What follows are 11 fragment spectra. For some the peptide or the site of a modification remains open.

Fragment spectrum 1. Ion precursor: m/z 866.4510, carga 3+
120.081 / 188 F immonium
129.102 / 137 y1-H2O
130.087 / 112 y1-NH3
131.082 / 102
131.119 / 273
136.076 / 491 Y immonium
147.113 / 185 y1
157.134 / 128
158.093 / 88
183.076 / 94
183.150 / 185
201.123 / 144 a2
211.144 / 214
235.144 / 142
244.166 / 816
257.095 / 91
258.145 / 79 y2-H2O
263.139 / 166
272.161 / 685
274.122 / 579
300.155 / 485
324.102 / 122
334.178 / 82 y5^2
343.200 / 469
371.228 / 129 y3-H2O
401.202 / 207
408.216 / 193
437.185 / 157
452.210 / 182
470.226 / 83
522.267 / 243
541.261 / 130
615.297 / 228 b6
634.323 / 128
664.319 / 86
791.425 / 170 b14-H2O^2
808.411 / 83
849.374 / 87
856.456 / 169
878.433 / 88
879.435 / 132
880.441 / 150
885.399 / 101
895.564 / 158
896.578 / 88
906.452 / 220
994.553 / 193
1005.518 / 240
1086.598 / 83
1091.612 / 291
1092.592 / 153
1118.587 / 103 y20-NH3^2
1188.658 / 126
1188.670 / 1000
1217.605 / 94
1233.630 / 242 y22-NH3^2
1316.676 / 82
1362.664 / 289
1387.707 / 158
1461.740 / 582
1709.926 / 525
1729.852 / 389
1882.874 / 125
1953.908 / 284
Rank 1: IDDISALSDLYHKKATSAMFLEK at M+1
Reliability: possible, 60%

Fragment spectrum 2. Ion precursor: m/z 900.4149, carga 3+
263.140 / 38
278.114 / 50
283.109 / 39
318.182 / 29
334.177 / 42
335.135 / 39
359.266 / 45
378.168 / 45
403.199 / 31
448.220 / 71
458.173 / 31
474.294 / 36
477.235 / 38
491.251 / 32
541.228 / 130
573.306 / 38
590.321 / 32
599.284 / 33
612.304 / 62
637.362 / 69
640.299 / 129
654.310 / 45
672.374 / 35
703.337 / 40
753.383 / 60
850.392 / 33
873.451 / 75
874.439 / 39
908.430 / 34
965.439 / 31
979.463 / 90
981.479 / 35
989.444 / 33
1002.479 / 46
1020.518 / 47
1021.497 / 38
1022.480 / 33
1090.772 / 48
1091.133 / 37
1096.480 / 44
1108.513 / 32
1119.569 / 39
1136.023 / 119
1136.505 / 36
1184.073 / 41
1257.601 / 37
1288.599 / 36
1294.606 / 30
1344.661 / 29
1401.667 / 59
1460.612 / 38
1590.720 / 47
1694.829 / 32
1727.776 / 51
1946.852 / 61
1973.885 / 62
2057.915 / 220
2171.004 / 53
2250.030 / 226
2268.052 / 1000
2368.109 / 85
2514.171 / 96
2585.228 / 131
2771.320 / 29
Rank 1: no confident match

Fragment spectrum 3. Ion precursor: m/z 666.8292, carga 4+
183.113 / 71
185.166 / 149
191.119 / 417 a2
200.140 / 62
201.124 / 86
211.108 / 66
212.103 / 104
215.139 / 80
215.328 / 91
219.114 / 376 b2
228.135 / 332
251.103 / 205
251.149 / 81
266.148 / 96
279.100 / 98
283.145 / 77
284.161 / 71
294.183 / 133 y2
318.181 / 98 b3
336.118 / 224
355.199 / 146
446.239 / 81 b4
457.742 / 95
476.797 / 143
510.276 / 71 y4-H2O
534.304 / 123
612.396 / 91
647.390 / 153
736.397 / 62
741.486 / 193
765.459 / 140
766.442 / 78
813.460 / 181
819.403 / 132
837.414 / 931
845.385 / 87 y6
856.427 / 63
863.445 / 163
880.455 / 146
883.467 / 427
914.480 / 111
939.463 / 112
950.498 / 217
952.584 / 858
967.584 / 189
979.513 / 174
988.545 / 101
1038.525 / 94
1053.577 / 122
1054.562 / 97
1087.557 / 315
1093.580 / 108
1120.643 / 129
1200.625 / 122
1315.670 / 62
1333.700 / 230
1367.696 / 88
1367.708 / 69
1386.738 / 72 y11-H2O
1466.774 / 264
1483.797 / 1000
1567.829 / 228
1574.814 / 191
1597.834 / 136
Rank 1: AFVQLC[+57.0215]NENPSVLHLPE[+57.0215]MSFFK
Reliability: unlikely, 15%
Other candidates: AFVQLC[+57.0215]NENPSVLHLPEM[+57.0215]SFFK, unlikely, 15%; AFVQLC[+57.0215]NENPSVLH[+57.0215]LPEMSFFK, unlikely, 5%

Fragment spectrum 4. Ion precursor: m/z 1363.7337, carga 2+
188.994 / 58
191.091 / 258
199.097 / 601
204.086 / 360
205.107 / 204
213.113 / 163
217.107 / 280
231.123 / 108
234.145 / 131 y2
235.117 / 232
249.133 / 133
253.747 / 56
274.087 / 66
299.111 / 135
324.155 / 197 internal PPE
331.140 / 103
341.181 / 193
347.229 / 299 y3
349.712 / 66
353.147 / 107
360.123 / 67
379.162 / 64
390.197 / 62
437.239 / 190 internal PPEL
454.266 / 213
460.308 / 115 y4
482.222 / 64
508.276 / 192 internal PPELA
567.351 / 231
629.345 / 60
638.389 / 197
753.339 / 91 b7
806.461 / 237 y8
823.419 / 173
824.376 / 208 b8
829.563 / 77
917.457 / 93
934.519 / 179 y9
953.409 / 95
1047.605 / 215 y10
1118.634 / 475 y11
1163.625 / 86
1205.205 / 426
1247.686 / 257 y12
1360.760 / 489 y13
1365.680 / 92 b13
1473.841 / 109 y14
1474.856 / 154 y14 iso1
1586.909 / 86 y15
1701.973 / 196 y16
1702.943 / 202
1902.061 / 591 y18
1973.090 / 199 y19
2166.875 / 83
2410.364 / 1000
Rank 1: DSNPPELASLDLLLEALQGSTTIISK at M+1
Reliability: confident, 99%
Species: Danio rerio; Order not fixed by the main ion series: D1-L7, S9-L10, G19-T22, S25-K26

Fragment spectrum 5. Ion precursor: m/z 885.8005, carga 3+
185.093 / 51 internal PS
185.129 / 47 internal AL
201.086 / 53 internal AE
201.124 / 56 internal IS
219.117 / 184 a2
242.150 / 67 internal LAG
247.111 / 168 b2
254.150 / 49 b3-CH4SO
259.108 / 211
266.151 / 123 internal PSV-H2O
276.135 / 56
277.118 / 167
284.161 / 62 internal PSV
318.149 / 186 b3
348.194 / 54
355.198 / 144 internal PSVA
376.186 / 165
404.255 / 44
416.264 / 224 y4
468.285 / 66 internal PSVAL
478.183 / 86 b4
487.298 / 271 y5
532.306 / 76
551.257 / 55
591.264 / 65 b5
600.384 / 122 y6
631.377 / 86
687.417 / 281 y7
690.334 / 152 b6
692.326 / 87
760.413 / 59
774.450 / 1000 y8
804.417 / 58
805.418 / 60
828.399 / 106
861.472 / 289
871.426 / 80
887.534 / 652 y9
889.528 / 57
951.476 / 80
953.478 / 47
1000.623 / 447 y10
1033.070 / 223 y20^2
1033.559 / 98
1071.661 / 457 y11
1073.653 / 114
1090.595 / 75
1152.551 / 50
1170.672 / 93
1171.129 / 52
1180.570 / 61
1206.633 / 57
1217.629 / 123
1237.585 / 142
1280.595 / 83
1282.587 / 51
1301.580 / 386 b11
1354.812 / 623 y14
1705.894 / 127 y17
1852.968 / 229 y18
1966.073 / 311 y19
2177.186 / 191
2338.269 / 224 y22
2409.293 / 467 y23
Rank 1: M[+15.9949]VAC[+57.0215]IVLFEAEPSVALISSLAGALR plus a sodium ion in place of a proton (+21.982 Da), site not determined
Reliability: probable, 90%

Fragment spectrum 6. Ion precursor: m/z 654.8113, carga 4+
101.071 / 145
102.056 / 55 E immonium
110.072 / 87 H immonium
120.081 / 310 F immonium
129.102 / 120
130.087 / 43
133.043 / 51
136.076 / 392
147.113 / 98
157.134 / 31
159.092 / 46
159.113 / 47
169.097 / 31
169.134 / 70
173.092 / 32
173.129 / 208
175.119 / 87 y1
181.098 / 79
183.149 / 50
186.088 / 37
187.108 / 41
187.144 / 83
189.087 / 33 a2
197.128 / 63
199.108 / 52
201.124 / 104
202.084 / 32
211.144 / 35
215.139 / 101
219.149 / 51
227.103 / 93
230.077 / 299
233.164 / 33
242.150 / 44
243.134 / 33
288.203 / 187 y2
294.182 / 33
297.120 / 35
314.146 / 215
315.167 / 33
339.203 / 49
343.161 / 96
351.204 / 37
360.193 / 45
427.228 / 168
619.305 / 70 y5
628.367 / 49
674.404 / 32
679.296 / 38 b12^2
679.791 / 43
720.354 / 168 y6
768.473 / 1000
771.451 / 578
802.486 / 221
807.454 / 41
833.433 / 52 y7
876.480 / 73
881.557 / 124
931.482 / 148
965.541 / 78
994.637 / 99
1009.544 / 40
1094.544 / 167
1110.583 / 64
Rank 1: DTSN[+0.9840]HFHVFVGDLSPEITTDDIR
Reliability: likely, 70%

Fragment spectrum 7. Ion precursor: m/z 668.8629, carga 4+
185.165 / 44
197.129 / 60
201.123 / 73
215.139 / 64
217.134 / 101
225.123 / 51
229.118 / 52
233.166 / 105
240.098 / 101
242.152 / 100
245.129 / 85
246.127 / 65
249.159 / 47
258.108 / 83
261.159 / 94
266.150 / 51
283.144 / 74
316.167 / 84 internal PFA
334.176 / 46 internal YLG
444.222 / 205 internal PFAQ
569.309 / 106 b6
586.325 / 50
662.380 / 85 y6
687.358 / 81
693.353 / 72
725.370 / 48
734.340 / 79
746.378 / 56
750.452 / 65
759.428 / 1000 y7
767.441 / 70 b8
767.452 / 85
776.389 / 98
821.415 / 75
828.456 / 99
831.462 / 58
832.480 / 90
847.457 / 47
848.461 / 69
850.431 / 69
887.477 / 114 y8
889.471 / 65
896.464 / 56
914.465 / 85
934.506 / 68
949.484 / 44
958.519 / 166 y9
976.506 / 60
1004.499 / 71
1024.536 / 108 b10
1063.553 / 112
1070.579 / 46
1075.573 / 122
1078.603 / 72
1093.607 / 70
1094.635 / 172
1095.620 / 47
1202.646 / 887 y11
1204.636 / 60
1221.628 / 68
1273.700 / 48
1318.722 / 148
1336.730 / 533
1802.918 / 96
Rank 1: AK[+57.0215]GSPAVVEQYLGIPFAQPPVGPHR
Reliability: unlikely, 30%
Other candidates: [+57.0215]-AKGSPAVVEQYLGIPFAQPPVGPHR, unlikely, 5%

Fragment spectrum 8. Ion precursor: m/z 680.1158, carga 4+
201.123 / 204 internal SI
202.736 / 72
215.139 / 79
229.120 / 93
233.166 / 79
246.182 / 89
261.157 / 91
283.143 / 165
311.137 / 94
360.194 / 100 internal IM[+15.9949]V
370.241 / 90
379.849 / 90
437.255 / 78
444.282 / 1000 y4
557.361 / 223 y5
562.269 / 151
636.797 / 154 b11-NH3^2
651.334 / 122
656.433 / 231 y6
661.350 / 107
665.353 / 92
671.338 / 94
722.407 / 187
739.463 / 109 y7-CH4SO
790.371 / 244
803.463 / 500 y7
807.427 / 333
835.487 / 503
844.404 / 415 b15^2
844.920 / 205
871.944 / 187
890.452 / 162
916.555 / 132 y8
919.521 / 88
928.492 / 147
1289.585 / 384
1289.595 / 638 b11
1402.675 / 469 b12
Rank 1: TPEEIRDAFTELLGDIIM[+15.9949]VIPSIK at M+1
Reliability: probable, 90%
Species: Danio rerio; Order not fixed by the main ion series: T1-E11, L13-D15, P21-K24

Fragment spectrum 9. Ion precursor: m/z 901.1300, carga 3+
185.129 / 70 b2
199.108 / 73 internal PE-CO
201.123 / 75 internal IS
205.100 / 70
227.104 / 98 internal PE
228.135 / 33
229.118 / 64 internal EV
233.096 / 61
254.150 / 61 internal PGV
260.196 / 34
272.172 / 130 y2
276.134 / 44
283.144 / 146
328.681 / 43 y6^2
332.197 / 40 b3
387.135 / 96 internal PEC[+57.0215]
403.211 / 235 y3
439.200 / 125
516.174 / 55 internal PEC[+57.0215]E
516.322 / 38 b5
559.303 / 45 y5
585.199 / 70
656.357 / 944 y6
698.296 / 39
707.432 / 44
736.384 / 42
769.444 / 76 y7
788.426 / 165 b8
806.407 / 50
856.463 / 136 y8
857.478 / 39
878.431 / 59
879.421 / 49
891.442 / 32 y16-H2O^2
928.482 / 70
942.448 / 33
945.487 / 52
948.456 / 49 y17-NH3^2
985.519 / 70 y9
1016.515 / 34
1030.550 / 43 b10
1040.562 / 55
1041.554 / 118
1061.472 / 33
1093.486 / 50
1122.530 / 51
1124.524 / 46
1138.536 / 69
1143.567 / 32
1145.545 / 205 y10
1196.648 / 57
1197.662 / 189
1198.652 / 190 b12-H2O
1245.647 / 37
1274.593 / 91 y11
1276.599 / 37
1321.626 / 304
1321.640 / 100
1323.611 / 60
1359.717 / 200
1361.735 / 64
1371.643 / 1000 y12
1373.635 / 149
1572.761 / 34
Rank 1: IAFAISNALEVSLPEC[+57.0215]ESLPGVMPR at M+1
Reliability: confident, 99%
Species: Danio rerio; Order not fixed by the main ion series: I1-A2, A4-I5, S6-A8, L9-E10, V11-L13, G21-V22, P24-R25

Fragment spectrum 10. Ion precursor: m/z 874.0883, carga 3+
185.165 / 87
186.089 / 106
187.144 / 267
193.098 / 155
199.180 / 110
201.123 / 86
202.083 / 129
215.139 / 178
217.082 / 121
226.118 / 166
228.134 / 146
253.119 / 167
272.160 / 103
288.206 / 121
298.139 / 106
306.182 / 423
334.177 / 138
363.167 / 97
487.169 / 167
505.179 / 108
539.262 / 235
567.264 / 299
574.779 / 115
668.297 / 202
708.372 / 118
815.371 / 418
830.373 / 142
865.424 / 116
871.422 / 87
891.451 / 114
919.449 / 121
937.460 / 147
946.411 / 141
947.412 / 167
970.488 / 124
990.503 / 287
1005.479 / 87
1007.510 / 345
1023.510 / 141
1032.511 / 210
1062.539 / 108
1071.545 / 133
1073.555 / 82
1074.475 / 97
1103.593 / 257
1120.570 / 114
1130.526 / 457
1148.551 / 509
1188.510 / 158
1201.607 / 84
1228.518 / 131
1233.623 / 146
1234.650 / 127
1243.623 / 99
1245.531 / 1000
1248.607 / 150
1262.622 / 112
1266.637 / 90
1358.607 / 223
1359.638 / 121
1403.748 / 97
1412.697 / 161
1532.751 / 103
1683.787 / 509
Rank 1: unknown

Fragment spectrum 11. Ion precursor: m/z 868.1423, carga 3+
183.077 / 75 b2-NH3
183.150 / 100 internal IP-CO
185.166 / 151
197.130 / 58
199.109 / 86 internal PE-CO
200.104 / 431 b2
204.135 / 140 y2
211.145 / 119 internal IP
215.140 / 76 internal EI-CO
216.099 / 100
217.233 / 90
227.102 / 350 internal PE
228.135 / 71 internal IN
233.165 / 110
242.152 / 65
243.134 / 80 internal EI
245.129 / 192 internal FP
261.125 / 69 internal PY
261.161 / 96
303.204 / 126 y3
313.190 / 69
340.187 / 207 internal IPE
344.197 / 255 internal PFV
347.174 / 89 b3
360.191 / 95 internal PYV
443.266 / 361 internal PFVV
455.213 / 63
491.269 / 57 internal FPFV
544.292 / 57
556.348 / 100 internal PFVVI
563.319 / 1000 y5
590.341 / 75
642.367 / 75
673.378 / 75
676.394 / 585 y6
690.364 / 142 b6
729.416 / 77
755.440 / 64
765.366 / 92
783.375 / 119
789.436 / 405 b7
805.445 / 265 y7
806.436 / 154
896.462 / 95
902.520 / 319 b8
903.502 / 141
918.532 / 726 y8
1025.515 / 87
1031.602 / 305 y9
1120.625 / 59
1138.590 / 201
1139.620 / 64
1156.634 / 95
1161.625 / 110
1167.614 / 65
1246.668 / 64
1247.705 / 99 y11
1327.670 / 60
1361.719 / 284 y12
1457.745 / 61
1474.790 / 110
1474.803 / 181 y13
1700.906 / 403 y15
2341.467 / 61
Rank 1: AQFPFVVIPEINSQ[+0.9840]ILELPYVGK
Reliability: possible, 50%
Other candidates: AQFPFVVIPEIN[+0.9840]SQILELPYVGK, possible, 45%
Species: Danio rerio

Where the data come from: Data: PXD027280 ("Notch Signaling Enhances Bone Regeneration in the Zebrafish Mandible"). In terms of species, the sample is from Danio rerio. Cleaved with trypsin. MS instrument: Q Exactive HF. Processing: isotope clusters collapsed and converted to charge 1; other peaks left as measured.